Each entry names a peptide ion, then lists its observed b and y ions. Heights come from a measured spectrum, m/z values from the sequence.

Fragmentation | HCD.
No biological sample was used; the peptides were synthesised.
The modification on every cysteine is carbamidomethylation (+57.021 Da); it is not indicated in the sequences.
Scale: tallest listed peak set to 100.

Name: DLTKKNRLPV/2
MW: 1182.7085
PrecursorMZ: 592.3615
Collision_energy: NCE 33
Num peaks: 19
215.14 54 y2
229.12 30 b2
328.22 4 y3
330.17 8 b3
363.73 5 y6^2
427.78 28 y7^2
428.75 9 b7^2
478.31 48 y8^2
484.32 8 y4
485.30 16 b8^2
533.82 7 b9^2
534.85 28 y9^2
586.36 4 b5
598.37 53 y5
726.46 100 y6
854.56 46 y7
856.50 9 b7
955.60 32 y8
969.58 20 b8

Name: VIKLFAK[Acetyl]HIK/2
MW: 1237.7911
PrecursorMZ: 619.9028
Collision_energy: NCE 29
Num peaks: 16
147.11 15 y1
213.16 5 b2
260.20 5 y2
341.25 5 b3
397.26 9 y3
454.34 22 b4
490.31 9 b8^2
513.83 100 y8^2
546.85 5 b9^2
567.36 5 y4
570.37 25 y9^2
638.40 18 y5
785.47 58 y6
898.55 64 y7
979.61 4 b8
1026.65 40 y8

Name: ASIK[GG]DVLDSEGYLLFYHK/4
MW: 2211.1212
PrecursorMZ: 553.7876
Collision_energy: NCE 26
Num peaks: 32
147.11 4 y1
159.08 10 b2
257.65 2 b4^2
284.17 4 y2
315.17 2 b5^2
354.20 2 y5^2
364.70 6 b6^2
410.74 2 y6^2
421.24 2 b7^2
447.24 6 y3
457.89 1 y11^3
478.76 2 b8^2
495.59 7 y12^3
514.30 5 b4
520.78 9 y8^2
585.30 8 y9^2
594.30 15 y4
628.82 30 y10^2
629.33 39 b5
647.66 14 y15^3
685.36 27 y16^3
686.33 100 y11^2
707.39 17 y5
714.37 10 y17^3
728.39 40 b6
742.87 45 y12^2
792.41 3 y13^2
820.47 13 y6
841.48 3 b7
849.92 6 y14^2
983.53 4 y7
1040.56 9 y8

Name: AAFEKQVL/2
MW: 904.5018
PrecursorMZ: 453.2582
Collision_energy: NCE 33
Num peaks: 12
132.10 100 y1
143.08 64 b2
231.17 19 y2
290.15 12 b3
359.23 14 y3
419.19 19 b4
487.32 53 y4
547.29 9 b5
616.37 42 y5
675.35 56 b6
763.43 31 y6
774.41 16 b7

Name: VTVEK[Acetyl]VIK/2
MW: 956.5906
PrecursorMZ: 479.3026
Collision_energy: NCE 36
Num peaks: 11
147.11 46 y1
201.12 78 b2
260.20 53 y2
300.19 2 b3
359.27 40 y3
379.24 3 y6^2
529.37 53 y4
599.34 20 b5
658.41 100 y5
757.48 69 y6
858.53 39 y7

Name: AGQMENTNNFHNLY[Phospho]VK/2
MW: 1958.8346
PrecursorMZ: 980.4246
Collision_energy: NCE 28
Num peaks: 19
129.07 10 b2
147.11 24 y1
246.18 53 y2
257.12 100 b3
489.21 92 y3
517.21 21 b5
602.29 48 y4
716.34 69 y5
852.37 21 y13^2
853.40 64 y6
907.37 21 b15^2
944.91 26 y15^2
1000.47 20 y7
1114.51 23 y8
1228.55 26 y9
1244.51 18 b11
1329.60 19 y10
1443.64 25 y11
1572.68 17 y12

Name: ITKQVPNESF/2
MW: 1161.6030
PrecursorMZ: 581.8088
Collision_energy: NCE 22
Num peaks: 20
166.09 8 y1
215.14 10 b2
253.12 18 y2
343.23 2 b3
382.16 2 y3
455.75 10 b8^2
471.29 7 b4
496.20 2 y4
499.27 23 b9^2
525.27 1 y9^2
570.36 79 b5
593.26 100 y5
667.41 3 b6
692.33 5 y6
781.46 4 b7
820.38 2 y7
910.50 15 b8
948.48 15 y8
997.53 6 b9
1049.53 8 y9

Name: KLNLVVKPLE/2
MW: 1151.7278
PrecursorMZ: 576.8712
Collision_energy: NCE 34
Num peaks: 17
148.06 7 y1
242.19 16 b2
261.14 18 y2
356.23 9 b3
358.20 100 y3
446.80 16 b8^2
469.31 10 b4
486.29 41 y4
503.34 12 b9^2
568.38 31 b5
585.36 22 y5
667.45 28 b6
684.43 16 y6
795.55 15 b7
797.51 7 y7
911.56 18 y8
1024.64 9 y9

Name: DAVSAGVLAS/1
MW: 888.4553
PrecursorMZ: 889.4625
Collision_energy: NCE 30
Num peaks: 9
187.07 13 b2
286.14 30 b3
290.17 6 y3
373.17 21 b4
444.21 12 b5
501.23 100 b6
600.30 61 b7
713.38 16 b8
784.42 8 b9

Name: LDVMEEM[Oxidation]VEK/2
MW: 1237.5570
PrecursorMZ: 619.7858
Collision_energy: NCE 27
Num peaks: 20
147.11 12 y1
229.12 64 b2
276.16 12 y2
328.19 40 b3
375.22 8 y3
456.20 10 y7^2
459.23 2 b4
505.73 55 y8^2
522.26 5 y4
563.24 3 y9^2
588.27 5 b5
651.30 16 y5
717.31 2 b6
780.34 55 y6
864.35 5 b7
911.38 100 y7
963.42 2 b8
1010.45 51 y8
1092.46 2 b9
1125.48 38 y9

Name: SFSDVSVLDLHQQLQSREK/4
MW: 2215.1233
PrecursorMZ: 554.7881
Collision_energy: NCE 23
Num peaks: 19
235.11 24 b2
322.14 2 b3
422.90 3 y10^3
437.17 2 b4
498.94 2 y12^3
531.96 1 y13^3
560.97 15 y14^3
577.31 2 y9^2
594.00 14 y15^3
632.34 7 y16^3
633.85 4 y10^2
647.35 2 y5
661.35 100 y17^3
691.36 12 y11^2
710.37 4 y18^3
747.90 25 y12^2
797.44 9 y13^2
840.96 30 y14^2
890.49 7 y15^2